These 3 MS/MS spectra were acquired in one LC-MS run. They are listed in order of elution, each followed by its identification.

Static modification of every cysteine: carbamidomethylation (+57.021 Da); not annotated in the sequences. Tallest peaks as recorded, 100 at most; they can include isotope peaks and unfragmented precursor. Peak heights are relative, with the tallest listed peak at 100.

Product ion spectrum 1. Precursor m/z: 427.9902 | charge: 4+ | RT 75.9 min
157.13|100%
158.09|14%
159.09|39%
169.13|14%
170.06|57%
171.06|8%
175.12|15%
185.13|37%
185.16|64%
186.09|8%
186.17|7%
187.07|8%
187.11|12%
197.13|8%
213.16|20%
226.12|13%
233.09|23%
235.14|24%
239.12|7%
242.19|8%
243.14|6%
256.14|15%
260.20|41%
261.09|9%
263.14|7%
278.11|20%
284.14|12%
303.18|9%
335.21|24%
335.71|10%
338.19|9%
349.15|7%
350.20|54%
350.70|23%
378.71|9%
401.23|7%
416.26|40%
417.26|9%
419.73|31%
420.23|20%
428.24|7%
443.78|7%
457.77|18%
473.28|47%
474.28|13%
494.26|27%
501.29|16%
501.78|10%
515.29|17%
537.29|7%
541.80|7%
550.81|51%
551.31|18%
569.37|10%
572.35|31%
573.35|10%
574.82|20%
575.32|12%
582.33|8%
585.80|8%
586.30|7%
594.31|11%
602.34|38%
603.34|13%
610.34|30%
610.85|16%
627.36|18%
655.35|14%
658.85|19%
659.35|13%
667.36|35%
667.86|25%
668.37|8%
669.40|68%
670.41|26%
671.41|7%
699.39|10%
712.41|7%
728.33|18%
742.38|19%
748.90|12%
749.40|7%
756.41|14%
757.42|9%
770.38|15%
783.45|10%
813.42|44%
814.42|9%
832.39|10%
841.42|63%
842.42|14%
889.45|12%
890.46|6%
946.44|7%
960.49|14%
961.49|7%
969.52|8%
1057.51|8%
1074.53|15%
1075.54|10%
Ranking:
* IVYNAFDRVENKIK [confident, 99%]
Interpreted peaks:
  260.20 y2
  443.78 y7^2
  501.29 y8^2
  574.82 y9^2
  610.34 y10^2
  667.36 y11^2
  748.90 y12^2
  213.16 b2
  242.19 y2-18
  658.85 y11-17^2
  185.16 a2
  186.17 a2 M+1
  575.32 y9^2 M+1
  610.85 y10^2 M+1
  659.35 y11-17^2 M+1
  667.86 y11^2 M+1
  668.37 y11^2 M+2
  749.40 y12^2 M+1

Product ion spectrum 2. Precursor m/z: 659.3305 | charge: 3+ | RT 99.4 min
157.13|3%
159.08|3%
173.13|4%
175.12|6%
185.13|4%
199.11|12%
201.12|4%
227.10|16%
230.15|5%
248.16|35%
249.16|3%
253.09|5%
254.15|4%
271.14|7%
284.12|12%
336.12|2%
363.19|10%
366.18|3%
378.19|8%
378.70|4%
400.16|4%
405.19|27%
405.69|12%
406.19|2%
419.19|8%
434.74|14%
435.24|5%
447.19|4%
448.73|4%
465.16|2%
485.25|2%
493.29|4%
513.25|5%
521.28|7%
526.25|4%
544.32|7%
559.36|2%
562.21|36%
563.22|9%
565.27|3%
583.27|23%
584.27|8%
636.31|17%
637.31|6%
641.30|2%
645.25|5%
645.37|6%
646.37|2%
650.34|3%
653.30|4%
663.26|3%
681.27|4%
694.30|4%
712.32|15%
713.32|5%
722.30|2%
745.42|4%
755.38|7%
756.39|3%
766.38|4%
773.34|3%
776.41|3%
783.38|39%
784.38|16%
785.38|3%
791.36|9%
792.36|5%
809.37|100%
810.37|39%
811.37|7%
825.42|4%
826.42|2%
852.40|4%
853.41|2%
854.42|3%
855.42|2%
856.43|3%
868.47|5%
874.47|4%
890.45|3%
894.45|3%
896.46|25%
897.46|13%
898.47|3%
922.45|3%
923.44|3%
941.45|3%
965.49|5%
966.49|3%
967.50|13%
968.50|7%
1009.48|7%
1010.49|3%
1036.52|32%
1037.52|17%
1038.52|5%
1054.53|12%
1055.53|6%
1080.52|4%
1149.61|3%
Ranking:
* AAQIHDFIASLPEGYDTK [confident, 99%]
Interpreted peaks:
  248.16 y2
  363.19 y3
  526.25 y4
  583.27 y5
  712.32 y6
  809.37 y7
  405.19 y7^2
  922.45 y8
  1009.48 y9
  1080.52 y10
  271.14 b3
  521.28 b5
  636.31 b6
  783.38 b7
  896.46 b8
  448.73 b8^2
  967.50 b9
  1054.53 b10
  230.15 y2-18
  565.27 y5-18
  694.30 y6-18
  791.36 y7-18
  1036.52 b10-18
  1149.61 b11-18
  493.29 a5
  755.38 a7
  868.47 a8
  157.13 int(IA-28)
  159.08 int(AS)
  173.13 int(SL-28)
  185.13 int(IA)
  199.11 int(PE-28)
  201.12 int(SL)
  227.10 int(PE)
  253.09 int(HD)
  284.12 int(PEG)
  336.12 int(GYD)
  366.18 int(IHD)
  400.16 int(HDF)
  465.16 int(EGYD)
  513.25 int(IHDF)
  562.21 int(PEGYD)
  663.26 int(PEGYDT)
  249.16 y2 M+1
  405.69 y7^2 M+1
  406.19 y7^2 M+2
  563.22 int(PEGYD) M+1
  584.27 y5 M+1
  637.31 b6 M+1
  713.32 y6 M+1
  756.39 a7 M+1
  784.38 b7 M+1
  785.38 b7 M+2
  792.36 y7-18 M+1
  810.37 y7 M+1
  811.37 y7 M+2
  897.46 b8 M+1
  898.47 b8 M+2
  968.50 b9 M+1
  1010.49 y9 M+1
  1037.52 b10-18 M+1
  1038.52 b10-18 M+2
  1055.53 b10 M+1

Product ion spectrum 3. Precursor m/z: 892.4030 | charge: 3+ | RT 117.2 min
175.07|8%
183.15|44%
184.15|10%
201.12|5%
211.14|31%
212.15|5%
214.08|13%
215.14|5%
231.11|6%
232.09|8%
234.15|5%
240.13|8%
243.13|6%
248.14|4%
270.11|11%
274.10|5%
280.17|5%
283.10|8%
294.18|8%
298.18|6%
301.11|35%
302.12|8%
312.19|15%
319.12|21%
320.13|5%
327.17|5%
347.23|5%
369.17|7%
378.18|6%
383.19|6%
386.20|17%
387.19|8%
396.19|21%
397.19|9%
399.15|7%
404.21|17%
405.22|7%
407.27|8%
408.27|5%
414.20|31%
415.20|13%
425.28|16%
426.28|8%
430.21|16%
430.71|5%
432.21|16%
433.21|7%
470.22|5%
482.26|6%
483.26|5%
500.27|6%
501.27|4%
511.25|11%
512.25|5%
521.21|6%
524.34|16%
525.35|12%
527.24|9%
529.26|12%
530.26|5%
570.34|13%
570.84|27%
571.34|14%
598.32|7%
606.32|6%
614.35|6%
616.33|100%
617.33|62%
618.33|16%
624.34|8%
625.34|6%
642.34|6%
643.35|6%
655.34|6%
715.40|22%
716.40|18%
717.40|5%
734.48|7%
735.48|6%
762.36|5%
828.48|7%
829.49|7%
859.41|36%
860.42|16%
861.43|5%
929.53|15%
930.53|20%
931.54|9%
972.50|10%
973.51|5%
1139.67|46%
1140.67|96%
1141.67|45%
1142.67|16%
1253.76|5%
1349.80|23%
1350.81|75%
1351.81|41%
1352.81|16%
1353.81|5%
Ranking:
* QFDFM[+15.9949]SPWEGADYILPGDEKKEG [fairly confident, 90%]
Interpreted peaks:
  762.36 y7
  859.41 y8
  430.21 y8^2
  972.50 y9
  521.21 b4-17
  248.14 a2
  430.71 y8^2 M+1
  860.42 y8 M+1
  861.43 y8 M+2
  973.51 y9 M+1
Likely co-fragmented peptide: SSGSLPIPITIVPGDLSK (2+, m/z 891.01): b2 175.07, b3 232.09, y2 234.15, b4 319.12, y3 347.23, b5 432.21, b6 529.26, y6 616.33, b7 642.34, y7 715.40, y8 828.48, y9 929.53, y11 1139.67, y13 1349.80

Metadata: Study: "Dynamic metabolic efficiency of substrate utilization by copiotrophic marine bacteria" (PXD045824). Organisms in this study: Alteromonas macleodii and Ruegeria pomeroyi DSS-3. The sample: strain: DSS-3; material: cells; medium: acetate. The protease here was trypsin. Acquisition was done on Orbitrap Fusion.